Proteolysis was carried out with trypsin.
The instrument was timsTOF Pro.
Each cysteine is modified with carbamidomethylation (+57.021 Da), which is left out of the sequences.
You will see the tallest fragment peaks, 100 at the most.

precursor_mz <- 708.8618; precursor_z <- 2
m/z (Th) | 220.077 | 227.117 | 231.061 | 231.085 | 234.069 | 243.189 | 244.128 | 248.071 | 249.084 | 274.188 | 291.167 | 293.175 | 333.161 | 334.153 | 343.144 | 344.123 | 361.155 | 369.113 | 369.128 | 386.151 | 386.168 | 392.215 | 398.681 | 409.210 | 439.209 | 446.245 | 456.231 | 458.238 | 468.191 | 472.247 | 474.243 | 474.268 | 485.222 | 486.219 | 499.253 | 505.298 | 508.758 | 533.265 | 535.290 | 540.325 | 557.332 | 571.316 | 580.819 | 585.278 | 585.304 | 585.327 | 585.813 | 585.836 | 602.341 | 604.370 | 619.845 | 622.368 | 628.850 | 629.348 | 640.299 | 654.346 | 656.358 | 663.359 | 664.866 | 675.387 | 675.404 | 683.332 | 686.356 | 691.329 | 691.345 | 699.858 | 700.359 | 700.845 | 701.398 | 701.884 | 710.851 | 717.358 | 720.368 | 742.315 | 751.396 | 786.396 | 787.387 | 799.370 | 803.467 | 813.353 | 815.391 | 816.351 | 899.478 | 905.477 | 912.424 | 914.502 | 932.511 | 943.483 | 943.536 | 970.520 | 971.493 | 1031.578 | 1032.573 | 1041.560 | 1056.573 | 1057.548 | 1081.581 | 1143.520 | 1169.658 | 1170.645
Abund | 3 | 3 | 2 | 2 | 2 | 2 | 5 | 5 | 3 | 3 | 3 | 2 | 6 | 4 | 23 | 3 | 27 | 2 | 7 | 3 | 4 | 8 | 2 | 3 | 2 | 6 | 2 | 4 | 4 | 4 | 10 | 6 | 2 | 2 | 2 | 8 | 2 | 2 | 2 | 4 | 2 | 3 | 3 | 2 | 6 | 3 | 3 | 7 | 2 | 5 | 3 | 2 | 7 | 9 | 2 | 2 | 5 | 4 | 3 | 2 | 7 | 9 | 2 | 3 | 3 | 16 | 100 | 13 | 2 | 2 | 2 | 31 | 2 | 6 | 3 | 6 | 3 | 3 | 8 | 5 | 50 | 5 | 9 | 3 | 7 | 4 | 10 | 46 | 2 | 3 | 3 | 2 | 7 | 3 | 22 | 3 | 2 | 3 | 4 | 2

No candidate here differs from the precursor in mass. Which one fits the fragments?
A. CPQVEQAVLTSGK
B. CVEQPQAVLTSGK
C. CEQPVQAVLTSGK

Best fit: A
Matched b and y ions per candidate: 14 for A, 10 for B and 10 for C.

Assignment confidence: confident, 99%
Annotation: 291.167 y3, 369.128 b3-NH3, 386.151 b3, 392.215 y4, 458.238 y9-NH3++, 468.191 b4-NH3, 485.222 b4, 505.298 y5, 571.316 y11-H2O++, 604.370 y6, 619.845 y12-H2O++, 628.850 y12++, 629.348 y12++ isotope, 675.404 y7, 699.858 prec-H2O++, 700.359 prec-NH3++, 742.315 b6, 803.467 y8, 813.353 b7, 912.424 b8, 914.502 y9-H2O, 932.511 y9, 1031.578 y10